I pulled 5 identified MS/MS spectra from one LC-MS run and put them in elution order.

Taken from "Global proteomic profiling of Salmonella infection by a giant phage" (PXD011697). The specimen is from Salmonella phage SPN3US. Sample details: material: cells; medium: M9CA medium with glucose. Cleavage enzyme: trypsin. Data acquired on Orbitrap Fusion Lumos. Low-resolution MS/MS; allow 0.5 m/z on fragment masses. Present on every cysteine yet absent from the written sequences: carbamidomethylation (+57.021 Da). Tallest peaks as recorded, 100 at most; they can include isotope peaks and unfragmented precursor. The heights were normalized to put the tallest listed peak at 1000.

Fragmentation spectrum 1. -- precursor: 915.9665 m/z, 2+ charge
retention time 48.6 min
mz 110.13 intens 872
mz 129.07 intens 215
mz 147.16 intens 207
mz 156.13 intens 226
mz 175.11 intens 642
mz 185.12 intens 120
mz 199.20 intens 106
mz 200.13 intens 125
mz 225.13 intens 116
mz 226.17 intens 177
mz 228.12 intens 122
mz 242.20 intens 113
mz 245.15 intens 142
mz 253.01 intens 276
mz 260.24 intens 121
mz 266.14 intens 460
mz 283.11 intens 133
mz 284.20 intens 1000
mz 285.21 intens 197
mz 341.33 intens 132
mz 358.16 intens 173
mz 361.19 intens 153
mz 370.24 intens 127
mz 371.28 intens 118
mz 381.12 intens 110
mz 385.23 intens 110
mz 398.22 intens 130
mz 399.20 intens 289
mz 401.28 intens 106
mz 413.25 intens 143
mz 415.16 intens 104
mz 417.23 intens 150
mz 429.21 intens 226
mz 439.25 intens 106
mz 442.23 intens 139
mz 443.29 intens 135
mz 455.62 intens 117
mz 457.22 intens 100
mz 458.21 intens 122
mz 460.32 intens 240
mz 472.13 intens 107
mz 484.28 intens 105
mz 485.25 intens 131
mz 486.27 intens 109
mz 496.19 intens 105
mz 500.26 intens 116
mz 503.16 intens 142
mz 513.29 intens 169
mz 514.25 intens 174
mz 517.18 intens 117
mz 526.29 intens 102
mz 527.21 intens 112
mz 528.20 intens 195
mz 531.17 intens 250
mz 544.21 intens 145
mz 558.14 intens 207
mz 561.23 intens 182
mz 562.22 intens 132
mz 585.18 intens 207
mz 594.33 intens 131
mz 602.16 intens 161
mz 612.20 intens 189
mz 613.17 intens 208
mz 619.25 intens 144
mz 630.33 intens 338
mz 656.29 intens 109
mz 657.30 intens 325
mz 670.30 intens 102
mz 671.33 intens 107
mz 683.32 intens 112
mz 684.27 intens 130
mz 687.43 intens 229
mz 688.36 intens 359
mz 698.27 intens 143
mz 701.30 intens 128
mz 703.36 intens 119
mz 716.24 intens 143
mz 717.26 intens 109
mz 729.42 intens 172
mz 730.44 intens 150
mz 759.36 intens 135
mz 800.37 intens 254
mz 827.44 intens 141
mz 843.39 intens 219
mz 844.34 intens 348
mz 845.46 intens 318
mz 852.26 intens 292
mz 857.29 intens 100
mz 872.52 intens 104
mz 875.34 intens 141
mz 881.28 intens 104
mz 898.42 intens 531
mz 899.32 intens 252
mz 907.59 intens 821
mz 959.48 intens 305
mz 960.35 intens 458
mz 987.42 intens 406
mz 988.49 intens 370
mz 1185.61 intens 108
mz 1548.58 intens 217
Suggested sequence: RFGQQLGSLPQGYDHK - 99%
Monoisotopic mass: 1829.9173 Da
Cleavages seen: 6 of 15
Measured neutral mass: 1829.918 Da
Interpreted peaks:
110.13  imm. H
129.07  a1 or y1-18
147.16  y1
266.14  y2-18
284.20  y2
361.19  b3
381.12  y3-18
399.20  y3
472.13  b4-17
544.21  y4-18
602.16  y5-17
619.25  y5
759.36  a7
827.44  y7-17
844.34  y7
987.42  b9

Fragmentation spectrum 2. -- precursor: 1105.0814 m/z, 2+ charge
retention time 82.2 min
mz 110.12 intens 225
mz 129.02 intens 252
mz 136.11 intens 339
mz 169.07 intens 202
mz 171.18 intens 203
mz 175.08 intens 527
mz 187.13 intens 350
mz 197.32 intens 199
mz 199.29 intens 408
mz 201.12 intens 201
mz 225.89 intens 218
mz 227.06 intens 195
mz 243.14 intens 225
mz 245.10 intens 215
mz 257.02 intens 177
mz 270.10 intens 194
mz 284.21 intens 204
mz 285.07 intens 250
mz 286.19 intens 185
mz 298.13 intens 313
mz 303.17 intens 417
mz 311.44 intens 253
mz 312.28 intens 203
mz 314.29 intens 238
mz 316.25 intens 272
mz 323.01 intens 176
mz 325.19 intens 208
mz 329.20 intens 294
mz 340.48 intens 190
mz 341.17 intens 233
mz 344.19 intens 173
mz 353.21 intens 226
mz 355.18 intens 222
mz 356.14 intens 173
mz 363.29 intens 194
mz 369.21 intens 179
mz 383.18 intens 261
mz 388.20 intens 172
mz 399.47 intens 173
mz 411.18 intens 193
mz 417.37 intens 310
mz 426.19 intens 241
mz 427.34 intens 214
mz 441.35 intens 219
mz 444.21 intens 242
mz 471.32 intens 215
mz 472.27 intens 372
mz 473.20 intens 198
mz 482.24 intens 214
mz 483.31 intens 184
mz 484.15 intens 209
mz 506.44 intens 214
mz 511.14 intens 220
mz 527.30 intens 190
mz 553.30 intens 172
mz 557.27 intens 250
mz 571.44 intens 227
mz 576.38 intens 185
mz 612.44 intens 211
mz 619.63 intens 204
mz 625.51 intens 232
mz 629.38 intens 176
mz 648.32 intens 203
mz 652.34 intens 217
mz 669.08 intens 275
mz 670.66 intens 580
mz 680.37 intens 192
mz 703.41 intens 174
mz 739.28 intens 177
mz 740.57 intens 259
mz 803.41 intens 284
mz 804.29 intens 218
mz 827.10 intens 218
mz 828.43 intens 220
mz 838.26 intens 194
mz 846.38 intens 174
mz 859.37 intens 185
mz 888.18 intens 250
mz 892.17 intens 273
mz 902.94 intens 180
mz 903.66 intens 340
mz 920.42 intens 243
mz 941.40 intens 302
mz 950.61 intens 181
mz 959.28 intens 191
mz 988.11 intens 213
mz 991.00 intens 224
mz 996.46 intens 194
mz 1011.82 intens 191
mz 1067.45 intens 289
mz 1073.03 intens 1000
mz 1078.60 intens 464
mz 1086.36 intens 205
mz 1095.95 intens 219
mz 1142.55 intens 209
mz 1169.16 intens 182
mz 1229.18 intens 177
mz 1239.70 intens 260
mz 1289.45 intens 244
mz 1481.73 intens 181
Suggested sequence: LDSLQLLHFHLGSQM[Oxidation]ANIR - 99%
Monoisotopic mass: 2208.1474 Da
Cleavages seen: 6 of 18
Measured neutral mass: 2208.148 Da
Interpreted peaks:
110.12  imm. H
175.08  y1
201.12  a2
270.10  y2-18
298.13  b3-18
316.25  b3
411.18  b4-18
557.27  b5
652.34  b6-18
827.10  y14(2+)
920.42  b8
991.00  y17(2+)
1067.45  b9
1095.95  p-18(2+)
1142.55  y10
1289.45  y11

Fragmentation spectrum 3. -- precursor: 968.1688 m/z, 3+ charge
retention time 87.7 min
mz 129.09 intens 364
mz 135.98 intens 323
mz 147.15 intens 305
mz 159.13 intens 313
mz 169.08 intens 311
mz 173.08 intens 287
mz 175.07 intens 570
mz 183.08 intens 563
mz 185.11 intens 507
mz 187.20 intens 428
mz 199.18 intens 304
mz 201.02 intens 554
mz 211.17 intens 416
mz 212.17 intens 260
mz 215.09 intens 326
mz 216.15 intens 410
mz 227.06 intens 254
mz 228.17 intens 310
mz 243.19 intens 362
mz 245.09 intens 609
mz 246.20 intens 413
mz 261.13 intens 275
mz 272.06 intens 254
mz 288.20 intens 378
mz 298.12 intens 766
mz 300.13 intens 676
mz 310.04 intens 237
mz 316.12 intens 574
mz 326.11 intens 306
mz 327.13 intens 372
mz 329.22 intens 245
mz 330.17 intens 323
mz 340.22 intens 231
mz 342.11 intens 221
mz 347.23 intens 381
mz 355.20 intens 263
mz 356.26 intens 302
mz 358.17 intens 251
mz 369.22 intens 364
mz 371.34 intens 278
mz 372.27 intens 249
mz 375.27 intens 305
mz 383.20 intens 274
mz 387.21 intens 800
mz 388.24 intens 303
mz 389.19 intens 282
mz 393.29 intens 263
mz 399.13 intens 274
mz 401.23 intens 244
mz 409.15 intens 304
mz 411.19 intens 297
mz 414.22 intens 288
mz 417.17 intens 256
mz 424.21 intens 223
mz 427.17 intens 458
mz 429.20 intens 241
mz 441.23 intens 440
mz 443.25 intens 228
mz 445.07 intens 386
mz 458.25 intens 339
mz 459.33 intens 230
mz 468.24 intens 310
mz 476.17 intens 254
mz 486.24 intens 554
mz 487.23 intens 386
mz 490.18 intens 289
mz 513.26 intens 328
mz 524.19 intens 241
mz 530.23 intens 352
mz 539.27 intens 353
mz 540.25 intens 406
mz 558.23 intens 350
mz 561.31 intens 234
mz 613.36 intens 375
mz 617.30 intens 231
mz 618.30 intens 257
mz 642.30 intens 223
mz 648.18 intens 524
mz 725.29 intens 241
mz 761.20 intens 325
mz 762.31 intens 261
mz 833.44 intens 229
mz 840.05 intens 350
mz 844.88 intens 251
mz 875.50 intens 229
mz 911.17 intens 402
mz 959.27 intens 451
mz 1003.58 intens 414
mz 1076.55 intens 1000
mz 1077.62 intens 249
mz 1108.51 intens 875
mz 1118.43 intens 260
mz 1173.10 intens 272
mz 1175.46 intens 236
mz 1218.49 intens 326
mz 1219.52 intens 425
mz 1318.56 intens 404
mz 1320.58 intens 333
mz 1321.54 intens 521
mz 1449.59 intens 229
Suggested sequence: EADELEPLSIQPIYRPFAPM[Oxidation]IETVK - 90%
Monoisotopic mass: 2901.4834 Da
Cleavages seen: 11 of 24
Measured neutral mass: 2901.485 Da
Interpreted peaks:
129.09  y1-18
135.98  imm. Y
147.15  y1
173.08  a2
201.02  b2
228.17  y2-18
288.20  a3
316.12  b3
329.22  y3-18
347.23  y3
417.17  a4 or y7(2+)
445.07  b4
476.17  y4
490.18  y12(3+)
558.23  b5
833.44  y7
1003.58  y17(2+)
1108.51  y19(2+)
1173.10  y20(2+)

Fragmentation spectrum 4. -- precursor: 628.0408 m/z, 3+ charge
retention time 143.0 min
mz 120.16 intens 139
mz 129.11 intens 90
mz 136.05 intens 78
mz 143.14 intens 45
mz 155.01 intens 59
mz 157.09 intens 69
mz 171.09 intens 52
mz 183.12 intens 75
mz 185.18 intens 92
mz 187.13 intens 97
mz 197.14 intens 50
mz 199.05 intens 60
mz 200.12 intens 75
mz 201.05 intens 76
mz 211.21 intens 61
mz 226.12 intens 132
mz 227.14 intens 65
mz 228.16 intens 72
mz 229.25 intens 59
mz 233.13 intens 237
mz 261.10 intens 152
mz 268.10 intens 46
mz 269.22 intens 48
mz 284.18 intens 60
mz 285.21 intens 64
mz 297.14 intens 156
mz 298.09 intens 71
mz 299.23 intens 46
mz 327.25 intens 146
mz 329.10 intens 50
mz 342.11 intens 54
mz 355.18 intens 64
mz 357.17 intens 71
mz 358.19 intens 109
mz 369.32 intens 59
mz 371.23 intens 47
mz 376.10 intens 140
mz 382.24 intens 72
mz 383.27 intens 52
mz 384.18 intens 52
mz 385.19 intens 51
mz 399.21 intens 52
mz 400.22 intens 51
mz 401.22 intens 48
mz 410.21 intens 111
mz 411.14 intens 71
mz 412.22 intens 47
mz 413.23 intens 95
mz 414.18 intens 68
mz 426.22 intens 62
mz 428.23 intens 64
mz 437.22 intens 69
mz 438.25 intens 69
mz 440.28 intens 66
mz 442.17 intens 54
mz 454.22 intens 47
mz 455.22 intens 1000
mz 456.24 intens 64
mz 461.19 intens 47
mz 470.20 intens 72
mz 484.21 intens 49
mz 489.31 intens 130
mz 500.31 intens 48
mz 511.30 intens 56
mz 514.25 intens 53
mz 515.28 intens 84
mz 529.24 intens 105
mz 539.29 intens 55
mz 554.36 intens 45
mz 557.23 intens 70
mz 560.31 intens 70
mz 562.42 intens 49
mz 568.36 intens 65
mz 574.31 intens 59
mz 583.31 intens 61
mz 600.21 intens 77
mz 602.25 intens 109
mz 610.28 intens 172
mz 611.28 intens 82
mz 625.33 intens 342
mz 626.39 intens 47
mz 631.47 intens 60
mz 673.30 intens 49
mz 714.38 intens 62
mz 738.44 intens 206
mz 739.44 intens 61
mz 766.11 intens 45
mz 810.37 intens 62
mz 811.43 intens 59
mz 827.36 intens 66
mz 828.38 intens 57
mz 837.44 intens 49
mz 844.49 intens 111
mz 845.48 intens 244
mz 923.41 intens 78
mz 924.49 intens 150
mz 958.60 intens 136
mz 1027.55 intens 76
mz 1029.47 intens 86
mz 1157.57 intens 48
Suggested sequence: LFDIIAATLSVLGIPPNK - 98%
Monoisotopic mass: 1881.0975 Da
Cleavages seen: 12 of 17
Measured neutral mass: 1881.101 Da
Interpreted peaks:
120.16  imm. F
129.11  y1-18
233.13  a2
261.10  y2 or b2
358.19  y3
376.10  b3
437.22  y4-18
455.22  y4
456.24  y4+i
489.31  b4
568.36  y5
602.25  b5
625.33  y6
626.39  y6+i
673.30  b6
738.44  y7
739.44  y7+i
837.44  y8
845.48  b8
924.49  y9
958.60  b9
1027.55  b10-18

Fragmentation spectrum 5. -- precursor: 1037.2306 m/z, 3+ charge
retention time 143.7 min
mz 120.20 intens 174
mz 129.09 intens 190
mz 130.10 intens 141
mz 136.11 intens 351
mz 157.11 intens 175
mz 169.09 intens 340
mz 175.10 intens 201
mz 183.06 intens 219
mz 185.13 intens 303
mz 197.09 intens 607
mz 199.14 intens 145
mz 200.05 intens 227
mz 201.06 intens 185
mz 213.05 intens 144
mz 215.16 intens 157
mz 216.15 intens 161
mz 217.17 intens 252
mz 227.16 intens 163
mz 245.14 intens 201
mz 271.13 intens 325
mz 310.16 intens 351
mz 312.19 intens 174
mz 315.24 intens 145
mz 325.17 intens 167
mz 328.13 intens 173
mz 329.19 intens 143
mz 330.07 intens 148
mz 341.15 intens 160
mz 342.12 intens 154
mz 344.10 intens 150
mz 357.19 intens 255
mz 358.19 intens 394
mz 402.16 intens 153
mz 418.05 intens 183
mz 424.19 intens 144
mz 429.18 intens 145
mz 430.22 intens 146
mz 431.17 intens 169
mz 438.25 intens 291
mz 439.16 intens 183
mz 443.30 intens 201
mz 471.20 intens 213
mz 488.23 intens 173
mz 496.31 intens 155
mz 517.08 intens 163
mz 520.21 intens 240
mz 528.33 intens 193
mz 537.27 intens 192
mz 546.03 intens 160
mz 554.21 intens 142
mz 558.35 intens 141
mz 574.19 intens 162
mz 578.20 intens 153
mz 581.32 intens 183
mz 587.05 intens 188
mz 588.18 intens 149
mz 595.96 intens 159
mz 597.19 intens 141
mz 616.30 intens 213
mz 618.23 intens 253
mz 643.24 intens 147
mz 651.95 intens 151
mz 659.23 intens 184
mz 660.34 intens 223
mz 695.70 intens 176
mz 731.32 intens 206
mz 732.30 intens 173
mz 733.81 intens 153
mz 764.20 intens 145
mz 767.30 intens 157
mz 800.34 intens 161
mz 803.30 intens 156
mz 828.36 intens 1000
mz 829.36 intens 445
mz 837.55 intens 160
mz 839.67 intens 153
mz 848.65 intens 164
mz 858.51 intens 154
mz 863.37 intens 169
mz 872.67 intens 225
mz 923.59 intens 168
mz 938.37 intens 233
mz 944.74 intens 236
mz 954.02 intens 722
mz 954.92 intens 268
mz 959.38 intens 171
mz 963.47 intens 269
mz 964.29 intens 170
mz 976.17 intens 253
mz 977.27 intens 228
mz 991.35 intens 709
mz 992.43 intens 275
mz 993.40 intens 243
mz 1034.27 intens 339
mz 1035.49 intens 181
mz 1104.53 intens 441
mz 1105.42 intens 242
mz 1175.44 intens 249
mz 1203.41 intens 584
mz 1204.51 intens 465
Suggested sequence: MLTPPRPAEPLPPYIGMTLASFLENILK - 90%
Monoisotopic mass: 3108.6756 Da
Cleavages seen: 6 of 27
Protein match: Uncharacterized protein (SPN3US_0037, G5DED0)
Measured neutral mass: 3108.670 Da
Interpreted peaks:
136.11  imm. Y
245.14  b2
616.30  y5
828.36  b15-18(2+)
837.55  b15(2+)
954.02  y17(2+)
963.47  y8
964.29  y8+i
1034.27  y9
1203.41  b11
1204.51  b11+i